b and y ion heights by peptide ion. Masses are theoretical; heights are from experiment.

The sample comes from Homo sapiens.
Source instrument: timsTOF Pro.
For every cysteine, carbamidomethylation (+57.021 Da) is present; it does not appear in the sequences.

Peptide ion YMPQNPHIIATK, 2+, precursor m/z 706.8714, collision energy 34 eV
295.111;79 <b2>
319.198;51 <y3>
392.164;18 <b3>
432.282;29 <y4>
520.222;22 <b4>
545.366;64 <y5>
634.265;74 <b5>
682.425;18 <y6>
779.477;100 <y7>
893.520;51 <y8>
981.461;53 <b8>
1021.579;32 <y9>
1094.545;50 <b9>
1118.632;46 <y10>

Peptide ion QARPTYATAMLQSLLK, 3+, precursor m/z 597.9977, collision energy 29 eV
260.197;67 <y2>
356.204;38 <b3>
359.188;100 <b6 2+>
394.706;54 <b7 2+>
445.230;29 <b8 2+>
460.313;38 <y4>
480.749;45 <b9 2+>
538.313;51 <y10 2+>
546.269;69 <b10 2+>
554.305;38 <b5>
588.372;71 <y5>
602.811;52 <b11 2+>
701.456;51 <y6>
717.368;32 <b6>
788.405;40 <b7>
832.496;52 <y7>
889.453;39 <b8>
903.533;27 <y8>
960.490;64 <b9>
1004.581;54 <y9>
1091.530;9 <b10>
1204.614;22 <b11>
1238.681;15 <y11>

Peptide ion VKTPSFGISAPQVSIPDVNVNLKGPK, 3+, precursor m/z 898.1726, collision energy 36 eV
329.218;89 <b3>
484.798;44 <y9 2+>
513.303;32 <b5>
590.838;95 <y11 2+>
607.332;81 <b12 2+>
647.380;67 <y12 2+>
656.409;42 <y6>
656.867;40 <b13 2+>
690.896;100 <y13 2+>
700.383;53 <b14 2+>
740.430;20 <y14 2+>
756.925;49 <b15 2+>
869.520;47 <y8>
888.504;9 <y17 2+>
912.499;37 <b18 2+>
917.509;20 <b9>
988.546;53 <b10>
988.562;70 <y19 2+>
1083.616;42 <y10>
1180.668;59 <y11>
1182.650;40 <y23 2+>
1225.176;31 <b24 2+>
1233.174;31 <y24 2+>
1293.753;42 <y12>
1312.726;65 <b13>
1380.785;63 <y13>
1399.758;10 <b14>
1512.842;29 <b15>